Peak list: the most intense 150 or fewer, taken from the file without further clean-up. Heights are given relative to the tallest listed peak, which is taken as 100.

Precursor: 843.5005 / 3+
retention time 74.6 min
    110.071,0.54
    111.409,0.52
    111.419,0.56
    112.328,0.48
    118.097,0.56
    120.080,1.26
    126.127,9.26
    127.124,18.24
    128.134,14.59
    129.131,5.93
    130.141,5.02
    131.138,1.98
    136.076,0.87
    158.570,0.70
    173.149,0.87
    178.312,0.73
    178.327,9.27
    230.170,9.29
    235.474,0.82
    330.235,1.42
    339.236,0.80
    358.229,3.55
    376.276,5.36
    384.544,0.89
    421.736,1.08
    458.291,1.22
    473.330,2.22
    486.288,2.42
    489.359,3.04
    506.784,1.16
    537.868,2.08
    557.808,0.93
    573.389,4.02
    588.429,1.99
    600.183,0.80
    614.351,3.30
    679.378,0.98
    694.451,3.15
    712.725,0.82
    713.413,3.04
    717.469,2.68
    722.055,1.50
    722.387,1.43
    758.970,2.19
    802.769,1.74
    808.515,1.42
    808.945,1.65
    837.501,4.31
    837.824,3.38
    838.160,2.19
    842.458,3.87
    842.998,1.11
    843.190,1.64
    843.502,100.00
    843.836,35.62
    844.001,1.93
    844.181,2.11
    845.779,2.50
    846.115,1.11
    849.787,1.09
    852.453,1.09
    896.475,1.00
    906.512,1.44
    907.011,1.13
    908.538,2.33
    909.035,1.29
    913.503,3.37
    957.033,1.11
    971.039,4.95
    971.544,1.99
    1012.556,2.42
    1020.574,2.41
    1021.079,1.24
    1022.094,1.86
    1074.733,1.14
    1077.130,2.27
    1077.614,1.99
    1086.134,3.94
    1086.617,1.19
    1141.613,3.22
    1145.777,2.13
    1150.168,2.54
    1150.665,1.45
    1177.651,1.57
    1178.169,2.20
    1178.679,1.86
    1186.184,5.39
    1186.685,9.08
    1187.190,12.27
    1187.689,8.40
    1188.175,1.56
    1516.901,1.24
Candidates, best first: {"(tmt)-QQQVEAVELEAK(tmt)EVLK(tmt)": "confident, 99%"}
Formula: C104[13C]12H197N24[15N]3O34
Calculated mass: 2527.4830 Da
Precursor mass error: -1.3 ppm
Share of listed intensity explained: 75%
Protein match: Kinectin (KTN1, Q86UP2)
Location: 1062-1077
Assigned peaks:
- y1, 376.276
- y2, 489.359
- y3, 588.429
- y4, 717.469
- y5, 1074.733
- y5++, 537.868
- y6, 1145.777
- y6++, 573.389
- y8++, 694.451
- y9++, 758.970
- y10++, 808.515
- y12++, 908.538
- y14++, 1022.094
- y15++, 1086.134
- b1, 358.229
- b2, 486.288
- b3, 614.351
- b4, 713.413
- b6, 913.503
- b7, 1012.556
- b8, 1141.613
- b12++, 906.512
- b13++, 971.039
- b14++, 1020.574
- b15++, 1077.130
- y15-NH3++, 1077.614
- b6-NH3, 896.475
- a1, 330.235
- a2, 458.291
- precursor-H2O+++, 837.501
- precursor-NH3+++, 837.824
- precursor+++, 843.502
- whole tag, 230.170
- reporter, 126.127
- reporter, 127.124
- reporter, 128.134
- reporter, 129.131
- reporter, 130.141
- reporter, 131.138
- precursor-NH3+++ isotope, 838.160
- precursor+++ isotope, 843.836
- b12++ isotope, 907.011
- y12++ isotope, 909.035
- b13++ isotope, 971.544
- b14++ isotope, 1021.079

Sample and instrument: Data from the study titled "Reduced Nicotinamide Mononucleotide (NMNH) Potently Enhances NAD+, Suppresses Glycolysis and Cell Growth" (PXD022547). The biological material was derived from Homo sapiens. The study tests whether reduced nicotinamide mononucleotide (NMNH) raises NAD+ and NADH more strongly than NMN and how it affects glycolysis, the TCA cycle and cell growth. Proteomics of human cultured cells treated with NMNH or control used TMT sixplex labelling, so each run holds a mix of conditions, apparently split into HPLC fractions. Sample details: material: cultured cells. Digestion was done with trypsin. Instrument and fragmentation method: Orbitrap Fusion Lumos, HCD.